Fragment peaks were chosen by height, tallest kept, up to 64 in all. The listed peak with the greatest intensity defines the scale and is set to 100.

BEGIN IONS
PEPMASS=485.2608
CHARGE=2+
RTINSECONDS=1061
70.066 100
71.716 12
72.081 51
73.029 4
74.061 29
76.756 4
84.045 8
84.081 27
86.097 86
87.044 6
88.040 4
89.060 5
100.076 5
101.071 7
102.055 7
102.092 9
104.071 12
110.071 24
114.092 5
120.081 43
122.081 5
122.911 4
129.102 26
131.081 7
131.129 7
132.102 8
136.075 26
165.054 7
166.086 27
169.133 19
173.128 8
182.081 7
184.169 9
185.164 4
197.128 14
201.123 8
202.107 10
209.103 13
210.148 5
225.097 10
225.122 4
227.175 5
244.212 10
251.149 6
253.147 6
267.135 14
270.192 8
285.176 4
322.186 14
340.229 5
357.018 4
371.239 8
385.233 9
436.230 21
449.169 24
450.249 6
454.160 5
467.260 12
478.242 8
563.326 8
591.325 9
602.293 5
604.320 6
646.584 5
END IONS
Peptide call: AHLNPAVTF
Confidence: 98%
Chemical formula: C45H68N12O12
Share of listed intensity explained: 51%
Cleavages seen: 6 of 8
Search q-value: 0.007
Protein: Aquaporin-3 (AQP3, Q92482)
Position in protein: 80-88
Ions assigned: 70.066 is immonium P; 86.097 is immonium L/I; 72.081 is immonium V; 120.081 is immonium F; 74.061 is immonium T; 166.086 is y1; 110.071 is immonium H; 436.230 is b4; 322.186 is b3; 267.135 is y2; 209.103 is b2; 173.128 is VT-CO internal; 201.123 is VT internal; 604.320 is b6; 251.149 is HL internal

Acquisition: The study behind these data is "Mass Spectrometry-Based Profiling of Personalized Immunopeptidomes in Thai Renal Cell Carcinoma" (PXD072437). Sample: Homo sapiens. Note that the peptides were measured with no protease digestion. The mass spectrometer was Q Exactive HF.